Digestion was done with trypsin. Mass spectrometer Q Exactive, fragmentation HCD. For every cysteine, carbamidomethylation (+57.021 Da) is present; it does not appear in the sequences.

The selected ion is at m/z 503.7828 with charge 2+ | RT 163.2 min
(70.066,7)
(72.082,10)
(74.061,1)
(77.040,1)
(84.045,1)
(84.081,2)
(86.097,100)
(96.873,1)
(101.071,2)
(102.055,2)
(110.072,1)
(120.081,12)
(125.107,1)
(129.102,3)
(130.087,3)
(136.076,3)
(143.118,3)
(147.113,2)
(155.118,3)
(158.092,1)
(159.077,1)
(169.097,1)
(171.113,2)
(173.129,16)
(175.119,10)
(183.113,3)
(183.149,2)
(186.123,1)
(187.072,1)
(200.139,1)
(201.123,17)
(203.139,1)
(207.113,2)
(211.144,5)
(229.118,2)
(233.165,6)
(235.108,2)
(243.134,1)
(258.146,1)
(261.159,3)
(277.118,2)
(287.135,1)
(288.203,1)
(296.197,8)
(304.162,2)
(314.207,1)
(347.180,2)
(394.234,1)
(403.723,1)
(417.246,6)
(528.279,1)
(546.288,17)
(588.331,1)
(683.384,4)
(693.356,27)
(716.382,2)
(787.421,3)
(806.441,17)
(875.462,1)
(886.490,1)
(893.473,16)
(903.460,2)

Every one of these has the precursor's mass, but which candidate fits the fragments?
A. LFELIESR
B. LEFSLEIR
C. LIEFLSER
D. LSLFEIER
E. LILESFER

Candidate D, LSLFEIER. Matched b and y ions: 3 for A, 5 for B, 3 for C, 11 for D and 3 for E.

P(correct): 99%
Annotated peaks:
84.05 immonium E-H2O
86.10 immonium L/I
102.06 immonium E
120.08 immonium F
158.09 y1-NH3
173.13 a2
175.12 y1
183.11 b2-H2O
201.12 b2
233.17 internal LF-CO
243.13 internal EI
261.16 internal LF
277.12 internal FE
287.14 y2-NH3
296.20 b3-H2O
304.16 y2
314.21 b3
347.18 y5^2
403.72 y6^2
417.25 y3
528.28 y4-H2O
546.29 y4
693.36 y5
806.44 y6
875.46 y7-H2O
893.47 y7